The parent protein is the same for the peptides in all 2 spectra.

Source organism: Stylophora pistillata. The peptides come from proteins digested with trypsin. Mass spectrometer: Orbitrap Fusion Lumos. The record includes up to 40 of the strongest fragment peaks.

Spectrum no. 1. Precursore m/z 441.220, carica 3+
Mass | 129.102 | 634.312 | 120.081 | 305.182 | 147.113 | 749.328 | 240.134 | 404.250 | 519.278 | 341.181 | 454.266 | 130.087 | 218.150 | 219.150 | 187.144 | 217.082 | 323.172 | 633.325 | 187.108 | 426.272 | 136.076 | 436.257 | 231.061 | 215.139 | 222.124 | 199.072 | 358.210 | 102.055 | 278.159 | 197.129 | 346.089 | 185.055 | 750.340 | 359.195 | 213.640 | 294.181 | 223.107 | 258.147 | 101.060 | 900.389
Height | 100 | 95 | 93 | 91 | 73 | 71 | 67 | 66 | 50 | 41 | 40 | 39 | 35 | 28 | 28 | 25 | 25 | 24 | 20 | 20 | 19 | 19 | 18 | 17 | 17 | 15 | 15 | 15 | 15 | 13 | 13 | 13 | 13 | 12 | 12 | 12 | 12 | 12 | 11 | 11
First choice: EKTITDDDVSAK
Assignment confidence: 99%
Ions assigned: 147.113 -> y1 +K, 218.150 -> y2 +A, 305.182 -> y3 +S, 404.250 -> y4 +V, 519.278 -> y5 +D, 634.312 -> y6 +D, 749.328 -> y7 +D, 258.147 -> b2 +EK, 359.195 -> b3 +T, 129.102 -> y1-H2O, 130.087 -> y1-NH3, 240.134 -> b2-H2O, 341.181 -> b3-H2O, 454.266 -> b4-H2O, 278.159 -> b5-H2O++, 900.389 -> b8-H2O, 102.055 -> a1, 187.108 -> internal-VS, 187.144 -> internal-TI-CO, 197.129 -> internal-TI-H2O, 199.072 -> internal-TD-H2O, 215.139 -> internal-TI, 217.082 -> internal-TD, 231.061 -> internal-DD, 346.089 -> internal-DDD

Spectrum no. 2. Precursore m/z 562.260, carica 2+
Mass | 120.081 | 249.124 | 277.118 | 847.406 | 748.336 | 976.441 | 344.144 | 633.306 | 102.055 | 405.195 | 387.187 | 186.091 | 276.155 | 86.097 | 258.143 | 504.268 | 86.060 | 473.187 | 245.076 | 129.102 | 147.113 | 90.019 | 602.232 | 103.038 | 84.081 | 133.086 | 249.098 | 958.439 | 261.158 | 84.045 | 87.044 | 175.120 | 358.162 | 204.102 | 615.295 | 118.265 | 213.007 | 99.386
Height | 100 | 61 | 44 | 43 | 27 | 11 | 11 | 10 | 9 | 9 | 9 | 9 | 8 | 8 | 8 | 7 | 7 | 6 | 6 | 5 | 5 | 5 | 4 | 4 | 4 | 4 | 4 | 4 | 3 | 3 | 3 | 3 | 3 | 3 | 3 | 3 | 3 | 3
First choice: FEVDEVEEK
Assignment confidence: 99%
Ions assigned: 147.113 -> y1 +K, 276.155 -> y2 +E, 405.195 -> y3 +E, 504.268 -> y4 +V, 633.306 -> y5 +E, 748.336 -> y6 +D, 847.406 -> y7 +V, 976.441 -> y8 +E, 277.118 -> b2 +FE, 129.102 -> y1-H2O, 258.143 -> y2-H2O, 387.187 -> y3-H2O, 615.295 -> y5-H2O, 958.439 -> y8-H2O, 249.124 -> a2, 245.076 -> internal-DE, 344.144 -> internal-EVD, 358.162 -> internal-EVE, 473.187 -> internal-EVDE, 84.045 -> imm E-H2O, 84.081 -> imm K-NH3, 102.055 -> imm E, 120.081 -> imm F

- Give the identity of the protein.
  Uncharacterized protein (AWC38_SpisGene4534, A0A2B4SQ90).

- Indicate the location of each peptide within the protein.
  EKTITDDDVSAK (35-46), FEVDEVEEK (101-109).

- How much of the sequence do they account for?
  Coverage: 21 of 363 residues, 6%.